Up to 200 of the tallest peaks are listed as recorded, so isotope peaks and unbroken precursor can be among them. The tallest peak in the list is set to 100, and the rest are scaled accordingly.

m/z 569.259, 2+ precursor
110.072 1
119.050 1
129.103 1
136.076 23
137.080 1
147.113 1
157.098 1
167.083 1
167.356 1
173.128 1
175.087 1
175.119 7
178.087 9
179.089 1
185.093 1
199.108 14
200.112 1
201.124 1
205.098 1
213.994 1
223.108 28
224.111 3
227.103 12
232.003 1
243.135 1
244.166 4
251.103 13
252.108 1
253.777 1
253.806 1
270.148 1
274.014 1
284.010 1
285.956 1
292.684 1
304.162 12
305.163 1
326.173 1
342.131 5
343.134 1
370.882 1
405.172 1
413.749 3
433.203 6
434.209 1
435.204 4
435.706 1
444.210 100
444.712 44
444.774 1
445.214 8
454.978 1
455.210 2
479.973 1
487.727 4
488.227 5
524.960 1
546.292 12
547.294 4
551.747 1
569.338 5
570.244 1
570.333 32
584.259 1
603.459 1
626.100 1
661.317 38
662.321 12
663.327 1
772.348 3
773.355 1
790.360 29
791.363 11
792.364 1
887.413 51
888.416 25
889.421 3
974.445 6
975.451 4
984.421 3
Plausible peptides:
1. YSPEDLEER | 99%
PTMs: none | Calculated mass: 1136.4986 Da | From protein: Gem-associated protein 6 (GEMIN6, Q8WXD5) | Organism: Homo sapiens | Residues whose order the peaks leave open: none
Assignments: 136.076: immonium Y, 137.080: immonium Y isotope, 157.098: SP-CO internal, 167.083: SP-H2O internal, 175.119: y1, 185.093: SP internal, 199.108: PE-CO internal, 200.112: PE-CO internal isotope, 223.108: a2, 224.111: a2 isotope, 227.103: PE internal, 243.135: LE internal, 251.103: b2, 252.108: b2 isotope, 304.162: y2, 305.163: y2 isotope, 342.131: PED internal, 343.134: PED internal isotope, 433.203: y3, 434.209: y3 isotope, 435.204: y7-H2O++, 435.706: y7-H2O++ isotope, 444.210: y7++, 444.712: y7++ isotope, 445.214: y7++ 2nd isotope, 487.727: y8++, 488.227: y8++ isotope, 546.292: y4, 547.294: y4 isotope, 584.259: PEDLE internal, 661.317: y5, 662.321: y5 isotope, 663.327: y5 2nd isotope, 772.348: y6-H2O, 773.355: y6-H2O isotope, 790.360: y6, 791.363: y6 isotope, 792.364: y6 2nd isotope, 887.413: y7, 888.416: y7 isotope, 889.421: y7 2nd isotope, 974.445: y8, 975.451: y8 isotope

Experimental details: Sample origin: Homo sapiens. Fragmented by HCD.